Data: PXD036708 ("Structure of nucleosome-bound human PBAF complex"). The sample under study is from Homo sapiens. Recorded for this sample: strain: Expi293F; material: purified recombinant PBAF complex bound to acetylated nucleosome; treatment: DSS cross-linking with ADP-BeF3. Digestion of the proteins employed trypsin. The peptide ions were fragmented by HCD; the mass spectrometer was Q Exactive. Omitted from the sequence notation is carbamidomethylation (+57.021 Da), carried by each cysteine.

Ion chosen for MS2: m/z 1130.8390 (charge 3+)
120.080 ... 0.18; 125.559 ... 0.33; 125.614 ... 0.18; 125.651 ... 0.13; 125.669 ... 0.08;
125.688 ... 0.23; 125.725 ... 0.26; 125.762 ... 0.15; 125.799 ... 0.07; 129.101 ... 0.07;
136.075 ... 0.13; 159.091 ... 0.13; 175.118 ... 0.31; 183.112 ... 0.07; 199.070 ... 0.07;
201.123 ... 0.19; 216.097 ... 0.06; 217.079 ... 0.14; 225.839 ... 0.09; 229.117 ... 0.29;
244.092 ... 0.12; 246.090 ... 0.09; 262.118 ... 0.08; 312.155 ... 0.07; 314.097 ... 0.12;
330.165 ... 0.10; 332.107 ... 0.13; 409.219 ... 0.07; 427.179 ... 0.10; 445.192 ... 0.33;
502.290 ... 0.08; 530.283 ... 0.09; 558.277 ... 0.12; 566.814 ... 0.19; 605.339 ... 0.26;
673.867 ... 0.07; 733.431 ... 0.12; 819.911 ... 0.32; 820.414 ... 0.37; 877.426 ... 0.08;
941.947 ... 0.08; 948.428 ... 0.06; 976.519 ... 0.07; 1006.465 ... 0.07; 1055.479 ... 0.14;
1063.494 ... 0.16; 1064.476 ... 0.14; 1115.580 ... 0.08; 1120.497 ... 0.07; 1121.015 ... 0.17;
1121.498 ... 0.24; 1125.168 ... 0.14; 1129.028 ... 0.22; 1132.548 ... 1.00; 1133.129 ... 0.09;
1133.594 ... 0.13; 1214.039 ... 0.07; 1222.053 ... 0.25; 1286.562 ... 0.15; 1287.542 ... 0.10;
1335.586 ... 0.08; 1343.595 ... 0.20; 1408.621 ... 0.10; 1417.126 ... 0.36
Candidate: LDTDIFNEWMNEEDYEVDENRKPVSFR
Assignment confidence: 0.99
Molecular formula: C148H216N38O52S; Calculated mass: 3389.5147 Da; Error: -5.7 ppm; Cleavages seen: 19 of 26; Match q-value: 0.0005; Observed mass: 3389.495 Da; Order taken from the database: L1-D2, W9-M10, Y15-E16, V17-D18, N20-R21, P23-V24, S25-F26
Matched peaks: 120.080 imm. F, 136.075 imm. Y, 159.091 imm. W, 175.118 y1, 199.070 int(DT-H2O), 201.123 a2, 216.097 int(NE-CO), 217.079 int(DT), 229.117 b2, 244.092 int(NE), 246.090 int(MN), 262.118 int(FN), 312.155 b3-H2O, 314.097 int(DTD-H2O), 330.165 b3, 332.107 int(DTD), 409.219 y3, 427.179 b4-H2O, 445.192 b4, 502.290 y8(2+), 530.283 a5, 558.277 b5, 566.814 y9(2+), 605.339 y5, 673.867 y11(2+), 733.431 y6, 819.911 y13(2+), 820.414 y13(2+)+i, 877.426 y14(2+), 941.947 y15(2+), 948.428 b8, 1006.465 y16(2+), 1063.494 y17(2+), 1115.580 y9-NH3, 1120.497 y18-NH3(2+), 1125.168 p-NH3(3+), 1222.053 y19(2+), 1286.562 y20(2+), 1343.595 y21(2+), 1408.621 y22-NH3(2+), 1417.126 y22(2+)